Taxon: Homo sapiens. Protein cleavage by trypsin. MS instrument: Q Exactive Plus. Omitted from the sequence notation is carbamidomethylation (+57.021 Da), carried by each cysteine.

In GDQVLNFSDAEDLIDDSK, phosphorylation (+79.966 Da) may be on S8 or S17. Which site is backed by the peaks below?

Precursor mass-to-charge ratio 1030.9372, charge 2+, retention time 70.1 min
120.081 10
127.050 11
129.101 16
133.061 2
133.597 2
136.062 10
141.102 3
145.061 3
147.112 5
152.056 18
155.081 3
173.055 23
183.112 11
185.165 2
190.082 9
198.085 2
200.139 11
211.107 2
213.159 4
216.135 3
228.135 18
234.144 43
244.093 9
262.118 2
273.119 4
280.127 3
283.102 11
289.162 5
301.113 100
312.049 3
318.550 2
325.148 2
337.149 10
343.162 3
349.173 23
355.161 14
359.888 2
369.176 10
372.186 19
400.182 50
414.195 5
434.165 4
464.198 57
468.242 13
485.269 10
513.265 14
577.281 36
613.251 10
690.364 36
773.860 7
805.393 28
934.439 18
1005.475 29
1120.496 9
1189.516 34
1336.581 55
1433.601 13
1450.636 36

S8 bears the modification, and the peptide is GDQVLNFS(+79.97)DAEDLIDDSK. The ions y(2) at 234.144, y(4) at 464.198 and y(6) at 690.364 fit S8 and not S17.

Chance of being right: 99%
Explained peaks: y(1) +K 147.112; y(2) +S 234.144; y(3) +D 349.173; y(4) +D 464.198; y(5) +I 577.281; y(6) +L 690.364; y(7) +D 805.393; y(8) +E 934.439; y(9) +A 1005.475; y(10) +D 1120.496; b(2) +GD 173.055; b(3) +Q 301.113; b(4) +V 400.182; b(5) +L 513.265; y(1)-H2O 129.101; y(2)-H2O 216.135; y(11)-H3PO4 1189.516; y(12)-H3PO4 1336.581; y(13)-H3PO4 1450.636; b(3)-H2O 283.102; a(2) 145.061; a(3) 273.119; a(4) 372.186; a(5) 485.269; int(VL-CO) 185.165; int(QV-CO) 200.139; int(VL) 213.159; int(QV) 228.135; int(DQ) 244.093; int(NF) 262.118; int(DQV) 343.162; F immonium 120.081